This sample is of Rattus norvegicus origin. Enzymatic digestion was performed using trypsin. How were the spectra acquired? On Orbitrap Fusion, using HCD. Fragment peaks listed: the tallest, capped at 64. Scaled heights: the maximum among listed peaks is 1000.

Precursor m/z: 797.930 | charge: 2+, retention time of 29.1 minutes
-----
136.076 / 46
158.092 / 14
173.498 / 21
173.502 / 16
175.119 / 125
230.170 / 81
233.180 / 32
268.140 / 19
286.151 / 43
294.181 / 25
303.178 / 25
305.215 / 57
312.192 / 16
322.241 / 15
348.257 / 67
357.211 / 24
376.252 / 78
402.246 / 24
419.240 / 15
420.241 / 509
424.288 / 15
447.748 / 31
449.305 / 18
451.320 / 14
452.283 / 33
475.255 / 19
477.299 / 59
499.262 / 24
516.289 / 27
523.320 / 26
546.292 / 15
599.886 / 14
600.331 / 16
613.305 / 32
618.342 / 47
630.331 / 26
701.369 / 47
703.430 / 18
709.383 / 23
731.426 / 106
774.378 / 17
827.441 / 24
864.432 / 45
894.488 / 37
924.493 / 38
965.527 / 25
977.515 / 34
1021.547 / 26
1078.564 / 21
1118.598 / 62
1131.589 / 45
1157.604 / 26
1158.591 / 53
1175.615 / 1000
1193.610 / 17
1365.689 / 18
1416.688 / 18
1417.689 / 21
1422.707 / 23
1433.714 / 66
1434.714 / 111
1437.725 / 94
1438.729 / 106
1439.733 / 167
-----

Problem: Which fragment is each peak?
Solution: 175.119 = y1 +R; 303.178 = y2 +Q; 402.246 = y3 +V; 516.289 = y4 +N; 630.331 = y5 +N; 701.369 = y6 +A; 864.432 = y7 +Y; 977.515 = y8 +L; 1078.564 = y9 +T; 1175.615 = y10 +P; 420.241 = b1 +(tmtpro)-D; 618.342 = b3 +PT; 731.426 = b4 +L; 894.488 = b5 +Y; 965.527 = b6 +A; 1193.610 = b8 +NN; 158.092 = y1-NH3; 286.151 = y2-NH3; 499.262 = y4-NH3; 613.305 = y5-NH3; 1157.604 = y10-H2O; 1158.591 = y10-NH3; 600.331 = b3-H2O; 703.430 = a4; 294.181 = internal PTL-H2O; 312.192 = internal PTL; 475.255 = internal PTLY; 546.292 = internal PTLYA; 136.076 = Imm-Y; 305.215 = cleaved tag

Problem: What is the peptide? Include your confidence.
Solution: (tmtpro)-DPTLYANNVQR (confidence 0.99)
Another precursor seems to contribute: (tmtpro)-ATPPPPPPPTYR [z=2] - 477.299 = b2; 827.441 = y7; 924.493 = y8; 1021.547 = y9; 1118.598 = y10